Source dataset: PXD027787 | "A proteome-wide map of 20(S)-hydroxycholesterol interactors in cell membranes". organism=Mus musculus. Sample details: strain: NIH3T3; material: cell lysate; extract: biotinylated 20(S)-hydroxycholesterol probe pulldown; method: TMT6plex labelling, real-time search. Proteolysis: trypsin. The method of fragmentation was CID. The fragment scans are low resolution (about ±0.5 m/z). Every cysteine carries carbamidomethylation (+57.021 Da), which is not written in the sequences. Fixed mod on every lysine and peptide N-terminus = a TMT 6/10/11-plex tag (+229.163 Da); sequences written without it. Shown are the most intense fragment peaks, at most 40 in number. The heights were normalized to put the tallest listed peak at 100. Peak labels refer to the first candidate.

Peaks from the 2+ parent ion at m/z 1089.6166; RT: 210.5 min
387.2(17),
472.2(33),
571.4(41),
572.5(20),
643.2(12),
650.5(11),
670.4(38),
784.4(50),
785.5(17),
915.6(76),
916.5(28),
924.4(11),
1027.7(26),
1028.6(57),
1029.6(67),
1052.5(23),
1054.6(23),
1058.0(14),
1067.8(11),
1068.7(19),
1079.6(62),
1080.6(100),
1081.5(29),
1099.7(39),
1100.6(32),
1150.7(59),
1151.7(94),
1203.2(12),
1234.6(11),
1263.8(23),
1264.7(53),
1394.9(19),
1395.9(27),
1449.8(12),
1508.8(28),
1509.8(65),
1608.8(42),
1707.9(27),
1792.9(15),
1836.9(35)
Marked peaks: y3 at 387.2, b2 at 472.2, b3 at 571.4, b3 isotope at 572.5, b4 at 670.4, b5 at 784.4, b5 isotope at 785.5, b6 at 915.6, b6 isotope at 916.5, b7 at 1028.6, y9 at 1079.6, precursor-H2O(2+) at 1080.6, b8 at 1099.7, b8 isotope at 1100.6, y10 at 1150.7, y11 at 1263.8, y12 at 1394.9, y13 at 1508.8
Assignment: IEVVNMLAPYAVFDIVR
Conf.: confident, 99%
Other contenders: nothing close
Mods: only the fixed ones; Elemental formula: C99[13C]4H165N22[15N]O26S; Precursor mass error: +3.0 ppm; Explained intensity: 54%; Backbone bonds with an ion: 8 of 16; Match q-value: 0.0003; Organism: Mus musculus; Observed mass: 2177.219 Da